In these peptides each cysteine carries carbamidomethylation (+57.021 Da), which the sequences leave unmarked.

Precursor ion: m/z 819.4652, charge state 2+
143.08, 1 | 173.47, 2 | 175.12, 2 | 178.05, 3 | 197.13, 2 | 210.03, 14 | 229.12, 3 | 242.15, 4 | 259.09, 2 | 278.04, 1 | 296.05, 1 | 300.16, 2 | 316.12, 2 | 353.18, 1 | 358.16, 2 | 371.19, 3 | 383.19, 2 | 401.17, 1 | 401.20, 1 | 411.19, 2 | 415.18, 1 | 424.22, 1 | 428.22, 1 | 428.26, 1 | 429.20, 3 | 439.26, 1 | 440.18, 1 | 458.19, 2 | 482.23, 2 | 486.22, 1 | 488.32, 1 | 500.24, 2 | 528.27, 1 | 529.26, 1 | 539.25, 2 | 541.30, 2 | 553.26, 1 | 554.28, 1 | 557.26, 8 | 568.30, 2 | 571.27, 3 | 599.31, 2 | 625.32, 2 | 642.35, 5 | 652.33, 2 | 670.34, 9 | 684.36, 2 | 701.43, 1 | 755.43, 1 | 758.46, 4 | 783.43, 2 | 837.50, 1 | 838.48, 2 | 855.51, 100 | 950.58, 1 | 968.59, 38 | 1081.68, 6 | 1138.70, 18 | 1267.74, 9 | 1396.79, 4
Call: AAVEEGILPGGGVSLLR (confidence 0.99)
PTMs: none
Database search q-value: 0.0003
Interpreted peaks:
ion	m/z
y9	855.51
y10	968.59
y12	1138.70
y13	1267.74
b7	670.34
b6	557.26
y11	1081.68
a7	642.35
y14	1396.79
b3	242.15
y8	758.46
b4	371.19
internal-VE	229.12
internal-AVEE	429.20
internal-EEG	316.12
internal-AVE	300.16
b5	500.24
b8	783.43
y9-NH3	838.48
b6-H2O	539.25
b7-H2O	652.33
internal-VEE	358.16
b5-H2O	482.23
y1	175.12
internal-EE	259.09
y7	701.43
y9++	428.26
y4	488.32
b2	143.08
y9-H2O	837.50
a6	529.26
internal-VEEG	415.18
b4-H2O	353.18
a8	755.43
y10-H2O	950.58

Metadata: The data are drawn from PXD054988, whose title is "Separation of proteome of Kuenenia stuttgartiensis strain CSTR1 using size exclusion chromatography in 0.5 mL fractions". Sample: Candidatus Kuenenia stuttgartensis. Recorded for this sample: run type: fraction series; strain: CSTR1; material: cell extract; extract: size exclusion fraction F3 (0.5 mL); fraction: F3. The enzyme used for digestion was trypsin. Note that the data were acquired on Orbitrap Fusion with HCD fragmentation.